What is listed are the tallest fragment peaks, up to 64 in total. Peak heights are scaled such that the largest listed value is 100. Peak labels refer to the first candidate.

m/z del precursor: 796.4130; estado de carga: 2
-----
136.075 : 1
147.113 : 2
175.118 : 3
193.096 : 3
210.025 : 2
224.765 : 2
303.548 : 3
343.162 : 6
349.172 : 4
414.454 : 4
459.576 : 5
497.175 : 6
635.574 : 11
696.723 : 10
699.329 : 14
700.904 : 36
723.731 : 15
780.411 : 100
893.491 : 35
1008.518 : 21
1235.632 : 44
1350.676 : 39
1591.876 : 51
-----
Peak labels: 175.118 y1; 343.162 LDGG internal; 699.329 b8; 780.411 y6; 893.491 y7; 1008.518 y8; 1235.632 y11; 1350.676 y12
Interpretation: GALDGGLDIPHNEKR
Certainty: good, 90%
Modifications: none
Molecular formula: C67H110N22O23
Precursor error: +0.0 ppm
Intensity explained: 63%
Cleavages seen: 6 of 14
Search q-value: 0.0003
Protein: Large ribosomal subunit protein uL18 C-terminal eukaryotes domain-containing protein (CHLRE_14g621450v5, A8HP55)
Position in protein: 165-179
Neutral mass: 1590.811 Da
Residues whose order the peaks leave open: G1-L3, G5-L7, P10-K14

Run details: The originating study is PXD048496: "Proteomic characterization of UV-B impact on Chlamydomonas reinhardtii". The sample under study is from Chlamydomonas reinhardtii. The sample: material: cells, membrane-enriched pellet; treatment: control (UV-B blocked); time: 16 h; medium: High Salt Medium. Cleavage enzyme: trypsin. For these measurements the instrument was Q Exactive HF.